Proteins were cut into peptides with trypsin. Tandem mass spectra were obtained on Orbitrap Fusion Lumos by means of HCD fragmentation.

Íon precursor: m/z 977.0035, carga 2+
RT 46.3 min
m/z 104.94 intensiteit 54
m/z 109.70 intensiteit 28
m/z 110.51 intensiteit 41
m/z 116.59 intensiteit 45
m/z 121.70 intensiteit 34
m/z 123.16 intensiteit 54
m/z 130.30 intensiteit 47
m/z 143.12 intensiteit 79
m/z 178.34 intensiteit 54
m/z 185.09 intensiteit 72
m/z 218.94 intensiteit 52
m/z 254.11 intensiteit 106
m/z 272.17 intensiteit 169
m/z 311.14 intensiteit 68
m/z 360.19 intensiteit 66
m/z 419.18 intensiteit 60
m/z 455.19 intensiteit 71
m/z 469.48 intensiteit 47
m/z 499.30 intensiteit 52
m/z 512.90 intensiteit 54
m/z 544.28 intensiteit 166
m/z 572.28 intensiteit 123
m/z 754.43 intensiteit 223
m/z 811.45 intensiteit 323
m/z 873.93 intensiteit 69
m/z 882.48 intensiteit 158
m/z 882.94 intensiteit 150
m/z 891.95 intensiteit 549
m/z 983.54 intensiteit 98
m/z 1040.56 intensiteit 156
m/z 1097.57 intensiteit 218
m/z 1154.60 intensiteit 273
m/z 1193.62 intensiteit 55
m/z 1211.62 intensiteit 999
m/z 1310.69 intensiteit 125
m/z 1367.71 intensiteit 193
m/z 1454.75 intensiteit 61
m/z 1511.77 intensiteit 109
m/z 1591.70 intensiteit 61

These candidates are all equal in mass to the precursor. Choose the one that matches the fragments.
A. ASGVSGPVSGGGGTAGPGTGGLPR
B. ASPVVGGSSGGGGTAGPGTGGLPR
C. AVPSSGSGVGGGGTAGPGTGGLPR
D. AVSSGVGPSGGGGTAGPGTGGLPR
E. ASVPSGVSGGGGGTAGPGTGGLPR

The answer is C. In terms of matched b and y ions, the counts are 10 for A, 10 for B, 15 for C, 11 for D and 12 for E.

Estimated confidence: 0.99
Peak annotations: {"143.12": "a(2)", "185.09": "internal PS", "272.17": "y(2)", "499.30": "y(5)", "754.43": "y(8)", "811.45": "y(9)", "882.48": "y(10)", "882.94": "y(22)-H2O²⁺", "891.95": "y(22)²⁺", "983.54": "y(11)", "1040.56": "y(12)", "1097.57": "y(13)", "1154.60": "y(14)", "1193.62": "y(15)-H2O", "1211.62": "y(15)", "1310.69": "y(16)", "1367.71": "y(17)", "1454.75": "y(18)", "1511.77": "y(19)"}